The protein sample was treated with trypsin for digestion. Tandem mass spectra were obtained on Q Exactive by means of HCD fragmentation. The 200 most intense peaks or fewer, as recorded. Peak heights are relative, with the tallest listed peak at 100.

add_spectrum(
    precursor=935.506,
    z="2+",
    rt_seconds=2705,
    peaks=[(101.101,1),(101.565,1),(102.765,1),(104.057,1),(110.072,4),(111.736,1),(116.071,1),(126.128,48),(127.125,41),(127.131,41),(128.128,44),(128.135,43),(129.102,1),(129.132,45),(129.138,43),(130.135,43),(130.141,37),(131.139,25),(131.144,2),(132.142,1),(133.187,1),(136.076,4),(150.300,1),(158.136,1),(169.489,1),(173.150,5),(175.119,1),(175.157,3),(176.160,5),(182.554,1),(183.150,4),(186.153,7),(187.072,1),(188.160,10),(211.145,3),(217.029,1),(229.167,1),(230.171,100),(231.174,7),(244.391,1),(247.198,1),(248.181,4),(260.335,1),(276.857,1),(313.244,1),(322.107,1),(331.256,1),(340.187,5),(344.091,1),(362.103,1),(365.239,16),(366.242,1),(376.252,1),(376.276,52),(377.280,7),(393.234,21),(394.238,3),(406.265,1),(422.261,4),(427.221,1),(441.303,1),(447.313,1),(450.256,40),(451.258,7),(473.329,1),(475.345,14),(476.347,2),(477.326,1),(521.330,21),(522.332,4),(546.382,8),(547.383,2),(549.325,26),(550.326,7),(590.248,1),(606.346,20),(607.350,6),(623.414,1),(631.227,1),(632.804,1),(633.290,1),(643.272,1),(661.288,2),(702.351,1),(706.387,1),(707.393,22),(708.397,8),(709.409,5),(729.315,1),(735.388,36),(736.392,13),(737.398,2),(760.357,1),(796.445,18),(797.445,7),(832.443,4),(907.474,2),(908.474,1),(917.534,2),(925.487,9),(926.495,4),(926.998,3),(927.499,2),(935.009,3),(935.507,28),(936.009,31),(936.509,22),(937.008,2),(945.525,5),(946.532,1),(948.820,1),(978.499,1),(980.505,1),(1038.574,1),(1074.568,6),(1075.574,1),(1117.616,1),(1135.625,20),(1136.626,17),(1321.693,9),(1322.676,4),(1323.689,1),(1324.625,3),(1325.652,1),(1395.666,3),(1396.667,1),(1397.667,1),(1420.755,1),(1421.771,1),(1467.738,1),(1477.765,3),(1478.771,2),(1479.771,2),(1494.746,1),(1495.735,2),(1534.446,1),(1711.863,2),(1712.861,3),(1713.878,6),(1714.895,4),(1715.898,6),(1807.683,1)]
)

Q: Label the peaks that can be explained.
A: y1 376.276, y2 475.345, y3 546.382, y4 709.409, y5 796.445, y6 925.487, y7 1038.574, y8 1135.625, y10 1321.693, y11 1420.755, b1 393.234, b2 450.256, b3 549.325, b4 606.346, b5 735.388, b6 832.443, b7 945.525, b8 1074.568, b10 1324.625, b11 1395.666, b12 1494.746, y6-H2O 907.474, y8-H2O 1117.616, a1 365.239, a2 422.261, a3 521.330, a5 707.393, a7 917.534, prec++ 935.507, int PL-CO 183.150, int GE 187.072, int PL 211.145, int SM[+31.9898]A 322.107, int EPL 340.187, int PLES 427.221, int PLESM[+31.9898] 590.248, int PLESM[+31.9898]A 661.288, imm. Y 136.076, tag ion 230.171, tag reporter 126.128, tag reporter 127.125, tag reporter 127.131, tag reporter 128.128, tag reporter 128.135, tag reporter 129.132, tag reporter 129.138, tag reporter 130.135, tag reporter 130.141, tag reporter 131.139, tag reporter 131.144, tag reporter iso1 132.142, tag ion iso1 231.174, a1 iso1 366.242, y1 iso1 377.280, b1 iso1 394.238, b2 iso1 451.258, y2 iso1 476.347, a3 iso1 522.332, y3 iso1 547.383, b3 iso1 550.326, b4 iso1 607.350, a5 iso1 708.397, b5 iso1 736.392, b5 iso2 737.398, y5 iso1 797.445, y6-H2O iso1 908.474, y6 iso1 926.495, y6 iso2 927.499, prec++ iso1 936.009, prec++ iso2 936.509, prec++ iso3 937.008, b7 iso1 946.532, b8 iso1 1075.574, y8 iso1 1136.626, b11 iso1 1396.667, b11 iso2 1397.667

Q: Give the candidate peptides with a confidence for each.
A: [+229.1629]-YGVGEPLESM[+31.9898]AVK[+229.1629], fairly high

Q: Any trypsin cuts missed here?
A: No.